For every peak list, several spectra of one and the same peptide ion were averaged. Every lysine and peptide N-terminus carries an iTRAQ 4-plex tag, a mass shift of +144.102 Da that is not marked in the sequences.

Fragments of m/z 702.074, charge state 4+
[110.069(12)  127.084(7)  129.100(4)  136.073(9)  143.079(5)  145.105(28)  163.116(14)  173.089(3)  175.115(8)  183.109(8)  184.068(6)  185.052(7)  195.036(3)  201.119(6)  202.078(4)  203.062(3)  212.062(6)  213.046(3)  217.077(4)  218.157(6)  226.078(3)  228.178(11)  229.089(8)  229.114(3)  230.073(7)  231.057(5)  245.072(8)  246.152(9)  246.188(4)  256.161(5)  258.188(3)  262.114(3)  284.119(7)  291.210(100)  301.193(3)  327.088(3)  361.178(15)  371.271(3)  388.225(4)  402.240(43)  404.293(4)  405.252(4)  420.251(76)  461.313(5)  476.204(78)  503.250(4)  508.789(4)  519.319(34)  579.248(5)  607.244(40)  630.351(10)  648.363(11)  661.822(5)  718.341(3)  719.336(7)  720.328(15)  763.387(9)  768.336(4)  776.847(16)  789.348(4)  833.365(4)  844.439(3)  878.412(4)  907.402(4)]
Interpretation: TDDMLSNEKDDFNNDDEVEK [0.99]
PTMs: only the fixed ones
Calculated mass: 2804.2660 Da
Stretches of unproven order: S6-K9, F12-N13
Explained peaks:
- tag ion, 145.105
- internal-LS-H2O, 183.109
- internal-SN-H2O, 184.068
- internal-LS, 201.119
- internal-SN, 202.078
- internal-DD-CO, 203.062
- internal-DE-CO, 217.077
- a1, 218.157
- internal-NN, 229.089
- internal-EV, 229.114
- internal-ND, 230.073
- internal-DD, 231.057
- internal-DE, 245.072
- b1, 246.152
- internal-FN, 262.114
- y1, 291.210
- b2, 361.178
- internal-KD, 388.225
- y2-H2O, 402.240
- y2, 420.251
- b3, 476.204
- internal-KDD, 503.250
- y3, 519.319
- a4, 579.248
- b4, 607.244
- y4-H2O, 630.351
- y4, 648.363
- b9++, 661.822
- b10++, 719.336
- b5, 720.328
- y5, 763.387
- b11-NH3++, 768.336
- b11++, 776.847
- b6-H2O, 789.348
- y6, 878.412
- b13++, 907.402

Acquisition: The sample was taken from Plasmodium falciparum. Ions fragmented via HCD.